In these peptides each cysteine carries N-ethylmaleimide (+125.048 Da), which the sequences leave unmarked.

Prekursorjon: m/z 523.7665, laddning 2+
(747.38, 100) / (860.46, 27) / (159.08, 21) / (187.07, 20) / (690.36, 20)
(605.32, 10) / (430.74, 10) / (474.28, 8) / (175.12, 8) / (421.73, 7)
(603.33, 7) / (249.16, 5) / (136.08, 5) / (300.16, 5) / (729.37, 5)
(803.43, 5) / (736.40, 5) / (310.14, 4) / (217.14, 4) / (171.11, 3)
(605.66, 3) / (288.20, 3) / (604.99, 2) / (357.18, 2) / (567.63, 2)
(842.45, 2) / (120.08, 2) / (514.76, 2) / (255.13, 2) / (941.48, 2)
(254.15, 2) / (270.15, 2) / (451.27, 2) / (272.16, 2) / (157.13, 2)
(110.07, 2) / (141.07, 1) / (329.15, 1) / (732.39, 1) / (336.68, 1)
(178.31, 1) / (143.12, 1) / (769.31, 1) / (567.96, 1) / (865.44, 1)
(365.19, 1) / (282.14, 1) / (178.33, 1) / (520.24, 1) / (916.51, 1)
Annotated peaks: [(175.12, "y1"), (288.20, "y2"), (474.28, "y3"), (603.33, "y4"), (690.36, "y5"), (747.38, "y6"), (860.46, "y7"), (430.74, "y7²⁺"), (187.07, "b2"), (300.16, "b3"), (357.18, "b4"), (336.68, "y5-H2O²⁺"), (729.37, "y6-H2O"), (365.19, "y6-H2O²⁺"), (842.45, "y7-H2O"), (421.73, "y7-H2O²⁺"), (282.14, "b3-H2O"), (159.08, "a2"), (272.16, "a3"), (514.76, "prec-H2O²⁺"), (143.12, "int LG-CO"), (171.11, "int LG")]
Suggested sequence: DALGSEWLR
Confidence: 0.99
Modified residues: none
Calculated monoisotopic mass: 1045.5193 Da
Precursor error: -0.8 ppm
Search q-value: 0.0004
Precursor neutral mass: 1045.518 Da

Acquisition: Organisms in this study: Yarrowia lipolytica and Rhodotorula toruloides. Sample conditions: strain: IFO0880; material: cells; method: label-free data-dependent acquisition, Orbitrap Fusion Lumos. Protease: trypsin. The spectra were recorded with HCD fragmentation.